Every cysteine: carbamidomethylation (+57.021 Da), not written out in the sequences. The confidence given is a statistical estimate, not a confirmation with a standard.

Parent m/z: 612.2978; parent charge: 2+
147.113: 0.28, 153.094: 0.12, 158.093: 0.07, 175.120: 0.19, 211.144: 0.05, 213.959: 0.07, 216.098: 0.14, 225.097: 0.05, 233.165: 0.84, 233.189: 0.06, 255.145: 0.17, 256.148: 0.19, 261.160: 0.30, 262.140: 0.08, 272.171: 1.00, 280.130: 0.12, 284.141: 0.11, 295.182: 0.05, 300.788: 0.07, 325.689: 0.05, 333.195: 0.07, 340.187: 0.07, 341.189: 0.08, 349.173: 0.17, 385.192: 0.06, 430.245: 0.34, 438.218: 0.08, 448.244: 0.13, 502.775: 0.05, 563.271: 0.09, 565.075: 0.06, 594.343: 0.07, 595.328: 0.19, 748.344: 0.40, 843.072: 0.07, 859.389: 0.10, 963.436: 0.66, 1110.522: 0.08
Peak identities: 147.11 y1, 216.10 internal SQ, 233.17 a2, 261.16 b2, 262.14 y2, 349.17 y3, 448.24 y4, 563.27 y5, 748.34 y7, 859.39 y8-NH3, 963.44 y9, 1110.52 y10
Rank 1: LFSQGQDVSDK (0.99)
Modifications: none
Elemental formula: C52H82N14O20
Explained intensity: 48%
Backbone bonds with an ion: 8 of 10
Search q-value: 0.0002
Neutral mass: 1222.581 Da

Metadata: Origin (species): Rattus norvegicus. Conditions of this sample: strain: Sprague-Dawley; material: liver; treatment: disulfiram; dose: 100 mg/kg body weight; medium: standard diet; time: 12 weeks. Digestion protease: trypsin. Spectra were recorded on Q Exactive using HCD fragmentation.